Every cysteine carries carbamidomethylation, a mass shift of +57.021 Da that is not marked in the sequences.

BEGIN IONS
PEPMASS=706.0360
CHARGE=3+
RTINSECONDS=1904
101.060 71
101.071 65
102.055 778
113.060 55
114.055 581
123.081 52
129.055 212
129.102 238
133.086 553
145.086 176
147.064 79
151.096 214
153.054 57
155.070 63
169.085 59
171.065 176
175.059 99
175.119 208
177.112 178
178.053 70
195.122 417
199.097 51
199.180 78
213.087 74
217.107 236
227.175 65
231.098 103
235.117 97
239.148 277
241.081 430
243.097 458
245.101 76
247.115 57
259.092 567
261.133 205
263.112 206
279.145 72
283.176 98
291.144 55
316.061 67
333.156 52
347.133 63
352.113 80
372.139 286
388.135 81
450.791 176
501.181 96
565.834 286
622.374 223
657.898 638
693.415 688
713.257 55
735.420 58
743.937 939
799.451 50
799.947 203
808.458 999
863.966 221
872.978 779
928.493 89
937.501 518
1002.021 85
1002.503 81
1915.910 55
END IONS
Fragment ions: y1 +R = 175.119, y7^2+ = 450.791, y9^2+ +TE = 565.834, y10^2+ +L = 622.374, y11^2+ +A = 657.898, y12^2+ +A = 693.415, y13^2+ +T = 743.937, y14^2+ +E = 808.458, y15^2+ +E = 872.978, y16^2+ +E = 937.501, y17^2+ +E = 1002.021, b1 +[Acetyl]-A = 114.055, b2 +E = 243.097, b3 +E = 372.139, b4 +E = 501.181, y13-17^2+ = 735.420, y14-18^2+ = 799.451, y14-17^2+ = 799.947, y16-18^2+ = 928.493, b6-18 = 713.257, int. ET-18 = 213.087, int. ET = 231.098, int. EE-18 = 241.081, int. EE = 259.092, int. EEE = 388.135, immonium Q = 101.071, immonium E = 102.055
Matches:
  [Acetyl]-AEEEETAALTEKVIRTQR	confident, 99%
Modifications: acetylation on the N-terminus
Monoisotopic mass: 2115.0808 Da
Precursor error: +2.5 ppm
Observed mass: 2115.086 Da

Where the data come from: Sample origin: Homo sapiens. Sample details: material: ejaculated spermatozoa. Protease used: trypsin. MS2 fragmentation method: HCD.